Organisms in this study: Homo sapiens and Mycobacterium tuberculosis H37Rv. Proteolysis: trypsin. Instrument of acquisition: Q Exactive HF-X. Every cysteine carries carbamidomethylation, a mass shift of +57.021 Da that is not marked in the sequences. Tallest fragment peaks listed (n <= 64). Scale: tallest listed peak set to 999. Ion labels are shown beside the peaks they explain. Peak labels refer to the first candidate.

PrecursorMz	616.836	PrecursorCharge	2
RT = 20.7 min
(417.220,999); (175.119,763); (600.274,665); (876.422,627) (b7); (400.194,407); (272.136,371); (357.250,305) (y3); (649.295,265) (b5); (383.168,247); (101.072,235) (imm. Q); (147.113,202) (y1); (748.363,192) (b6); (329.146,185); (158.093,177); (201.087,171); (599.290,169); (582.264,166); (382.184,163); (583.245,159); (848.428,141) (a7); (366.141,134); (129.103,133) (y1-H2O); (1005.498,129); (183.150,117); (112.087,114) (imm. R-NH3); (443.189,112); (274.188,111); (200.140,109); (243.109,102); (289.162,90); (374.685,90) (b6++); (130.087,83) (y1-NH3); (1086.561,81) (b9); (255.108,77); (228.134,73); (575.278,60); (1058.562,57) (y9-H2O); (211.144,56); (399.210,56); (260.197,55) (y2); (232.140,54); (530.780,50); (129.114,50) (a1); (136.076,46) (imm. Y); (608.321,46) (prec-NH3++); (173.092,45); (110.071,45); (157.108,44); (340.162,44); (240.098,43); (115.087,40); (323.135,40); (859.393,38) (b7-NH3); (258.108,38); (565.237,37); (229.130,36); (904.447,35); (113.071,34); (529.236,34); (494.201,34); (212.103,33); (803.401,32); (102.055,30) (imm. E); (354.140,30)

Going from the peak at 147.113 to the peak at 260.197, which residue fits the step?
Difference 113.084, in line with leucine or isoleucine (L/I) (residue mass 113.084).

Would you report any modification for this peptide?
No, there is none to report.

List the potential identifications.
  REYAEVQPLK | 0.99